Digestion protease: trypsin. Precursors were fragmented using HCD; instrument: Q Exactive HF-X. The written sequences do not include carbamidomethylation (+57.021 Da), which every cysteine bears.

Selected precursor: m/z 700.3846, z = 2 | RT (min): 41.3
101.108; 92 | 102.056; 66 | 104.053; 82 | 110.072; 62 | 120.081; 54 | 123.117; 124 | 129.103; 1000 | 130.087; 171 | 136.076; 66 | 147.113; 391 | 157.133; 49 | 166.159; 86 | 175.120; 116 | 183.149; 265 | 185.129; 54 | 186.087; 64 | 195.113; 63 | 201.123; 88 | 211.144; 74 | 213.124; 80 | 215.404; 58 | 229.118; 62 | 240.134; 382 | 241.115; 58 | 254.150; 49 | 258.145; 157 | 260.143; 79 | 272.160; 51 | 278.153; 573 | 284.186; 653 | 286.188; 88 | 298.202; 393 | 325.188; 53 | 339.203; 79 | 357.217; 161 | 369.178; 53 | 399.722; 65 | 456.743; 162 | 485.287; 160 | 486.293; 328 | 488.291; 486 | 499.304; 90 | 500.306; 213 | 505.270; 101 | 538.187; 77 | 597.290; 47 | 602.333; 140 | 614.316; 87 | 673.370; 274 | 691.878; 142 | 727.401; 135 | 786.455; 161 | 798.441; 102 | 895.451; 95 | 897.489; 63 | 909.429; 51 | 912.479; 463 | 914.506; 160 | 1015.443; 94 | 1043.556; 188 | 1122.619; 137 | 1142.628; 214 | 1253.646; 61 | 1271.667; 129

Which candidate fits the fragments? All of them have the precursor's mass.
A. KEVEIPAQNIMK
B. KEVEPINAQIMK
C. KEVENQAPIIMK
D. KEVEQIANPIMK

Best fit: D
Counting the matched b and y ions gives 11 for A, 11 for B, 11 for C and 21 for D.

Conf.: 0.99
Fragment ions:
129.10,y1-H2O
278.15,y2
488.29,y4
912.48,b8
147.11,y1
240.13,b2-H2O
673.37,y6
183.15,int. PI-CO
1142.63,y10
1043.56,y9
130.09,y1-NH3
456.74,b8++
357.22,b3
786.46,y7
914.51,y8
258.15,b2
691.88,prec-NH3++
602.33,y5
1122.62,b10
727.40,b6
1271.67,y11
798.44,b7
505.27,b9++
895.45,b8-NH3
101.11,a1
201.12,int. EV-CO
614.32,b5
104.05,M immonium
260.14,y2-H2O
339.20,b3-H2O
211.14,int. PI
102.06,E immonium
399.72,b7++
186.09,int. AN
897.49,y8-NH3
229.12,int. EV
1253.65,b11
241.12,b2-NH3
185.13,int. IA
325.19,int. NPI
157.13,int. IA-CO
597.29,b5-NH3